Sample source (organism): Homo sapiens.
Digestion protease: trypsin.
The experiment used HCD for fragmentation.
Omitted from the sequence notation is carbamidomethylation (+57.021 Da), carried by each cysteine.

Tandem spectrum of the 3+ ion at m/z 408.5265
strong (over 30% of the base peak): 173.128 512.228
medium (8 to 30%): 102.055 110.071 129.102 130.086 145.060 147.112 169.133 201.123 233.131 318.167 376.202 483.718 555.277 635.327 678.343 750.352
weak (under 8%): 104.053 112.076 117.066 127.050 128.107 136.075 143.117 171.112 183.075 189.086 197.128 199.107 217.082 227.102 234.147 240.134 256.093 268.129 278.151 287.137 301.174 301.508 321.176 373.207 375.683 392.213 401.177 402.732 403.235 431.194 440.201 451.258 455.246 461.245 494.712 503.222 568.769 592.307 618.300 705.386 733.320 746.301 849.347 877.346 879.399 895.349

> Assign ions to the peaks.
y1 +K	147.112
y2 +M	278.151
y5 +SRN	635.327
y5^2	318.167
y6 +D	750.352
y6^2	375.683
y7 +E	879.399
y7^2	440.201
y8^2 +S	483.718
y9^2 +G	512.228
y10^2 +L	568.769
b2 +SL	201.123
y1-H2O	129.102
y1-NH3	130.086
y5-NH3	618.300
y7-H2O^2	431.194
y9-H2O^2	503.222
b3-H2O	240.134
a2	173.128
GS-CO internal	117.066
GS-H2O internal	127.050
LG-CO internal	143.117
GS internal	145.060
LG internal	171.112
SE-CO internal	189.086
SE internal	217.082
immonium E	102.055
immonium M	104.053

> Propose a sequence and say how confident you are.
  SLGSEDSRNMK [near certain]

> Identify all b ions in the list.
b2.

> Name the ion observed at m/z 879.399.
m/z: 879.399 | Ion: y7 | Description: the last 7 residues (EDSRNMK), charge 1+

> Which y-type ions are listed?
y1, y2, y5, y6, y7, y8, y9 and y10.

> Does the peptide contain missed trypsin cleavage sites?
1 altogether: after R8.